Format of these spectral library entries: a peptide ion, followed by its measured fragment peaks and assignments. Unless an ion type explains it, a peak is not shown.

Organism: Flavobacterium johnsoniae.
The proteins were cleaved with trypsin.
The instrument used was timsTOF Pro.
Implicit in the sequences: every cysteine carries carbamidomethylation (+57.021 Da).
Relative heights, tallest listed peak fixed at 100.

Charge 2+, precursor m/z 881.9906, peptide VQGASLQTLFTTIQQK
228.135; 9.7% (b2+)
257.157; 5.1% (a3+)
356.188; 19.0% (b4+)
403.231; 8.9% (y3+)
516.311; 13.5% (y4+)
556.307; 18.5% (b6+)
617.357; 7.7% (y5+)
718.410; 20.4% (y6+)
865.473; 43.8% (y7+)
872.981; 18.0% (precursor-H2O++)
873.472; 5.3% (precursor-NH3++)
1079.607; 31.7% (y9+)
1207.671; 8.5% (y10+)
1320.743; 11.4% (y11+)
1762.969; 100.0% (precursor+)
How sure: 99%

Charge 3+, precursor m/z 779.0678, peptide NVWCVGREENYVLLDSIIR
464.797; 5.5% (y8++)
488.319; 5.7% (y4+)
603.346; 40.6% (y5+)
716.429; 50.6% (y6+)
829.514; 62.3% (y7+)
838.958; 10.2% (y14++)
1244.549; 43.1% (b10+)
1407.608; 5.0% (b11+)
1935.996; 30.9% (y16+)
2122.076; 100.0% (y17+)
2335.190; 14.3% (precursor+)
How sure: 99%

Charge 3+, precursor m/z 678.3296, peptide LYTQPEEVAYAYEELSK
356.143; 21.3% (int(PEE))
384.692; 13.6% (y6++)
501.739; 17.7% (y8++)
506.261; 32.2% (b4+)
526.251; 12.2% (int(PEEVA))
603.315; 15.7% (b5+)
768.378; 100.0% (y6+)
839.414; 72.3% (y7+)
843.388; 29.2% (b7-H2O+)
861.399; 38.0% (b7+)
960.466; 43.3% (b8+)
1002.473; 83.7% (y8+)
1013.497; 13.2% (b9-H2O+)
1031.505; 13.0% (b9+)
1073.507; 26.7% (y9+)
1527.722; 22.2% (y13+)
How sure: 99%